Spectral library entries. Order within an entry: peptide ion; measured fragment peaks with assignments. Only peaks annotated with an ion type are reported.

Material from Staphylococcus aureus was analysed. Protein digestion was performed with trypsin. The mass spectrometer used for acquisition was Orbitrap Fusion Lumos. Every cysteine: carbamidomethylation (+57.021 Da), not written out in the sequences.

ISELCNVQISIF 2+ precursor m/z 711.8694
120.0806 <27> immonium F,
166.0862 <35> y1,
173.1285 <70> a2,
183.1128 <15> b2-H2O,
201.1236 <56> b2,
228.1346 <10> internal-VQ,
274.1229 <10> internal-LC,
275.0817 <16> internal-CN,
279.1714 <31> y2,
312.1572 <33> b3-H2O,
330.1677 <32> b3,
342.1801 <11> internal-NVQ,
374.1513 <24> internal-CNV,
388.1663 <11> internal-LCN,
443.2545 <16> b4,
487.2375 <20> internal-LCNV,
490.2029 <11> internal-SELC,
502.2106 <13> internal-CNVQ,
585.2780 <8> b5-H2O,
603.2857 <13> b5,
699.3200 <9> b6-H2O,
700.3060 <23> b6-NH3,
717.3315 <70> b6,
788.4050 <65> a7,
798.3928 <18> b7-H2O,
799.3787 <35> b7-NH3,
816.4012 <100> b7,
926.4520 <13> b8-H2O,
927.4386 <43> b8-NH3,
944.4619 <68> b8,
1126.5698 <18> b10-H2O,
1127.5546 <8> b10-NH3
Estimated confidence: very high, 99%

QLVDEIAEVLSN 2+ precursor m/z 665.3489
133.0603 <59> y1,
173.1276 <9> internal-LS-CO,
201.1228 <20> internal-LS,
202.0821 <12> y2-H2O,
203.0656 <51> y2-NH3,
213.1592 <8> internal-LV,
220.0922 <100> y2,
229.1176 <7> internal-EV,
242.1494 <16> b2,
245.0765 <16> internal-DE,
300.1539 <8> internal-AEV,
300.1897 <5> internal-VLS,
314.1698 <6> internal-EIA,
324.1922 <7> b3-NH3,
333.1770 <14> y3,
341.2177 <12> b3,
344.1459 <7> internal-VDE,
358.1612 <8> internal-DEI,
438.2353 <7> b4-H2O,
439.2208 <17> b4-NH3,
456.2444 <6> b4,
457.2277 <9> internal-LVDE,
567.2763 <12> b5-H2O,
568.2654 <21> b5-NH3,
585.2879 <23> b5,
680.3616 <17> b6-H2O,
681.3503 <15> b6-NH3,
698.3732 <33> b6,
751.3968 <9> b7-H2O,
752.3874 <19> b7-NH3,
769.4071 <40> b7,
870.4586 <6> a8,
880.4437 <24> b8-H2O,
898.4511 <73> b8,
979.5114 <24> b9-H2O,
997.5228 <17> b9
Estimated confidence: very high, 99%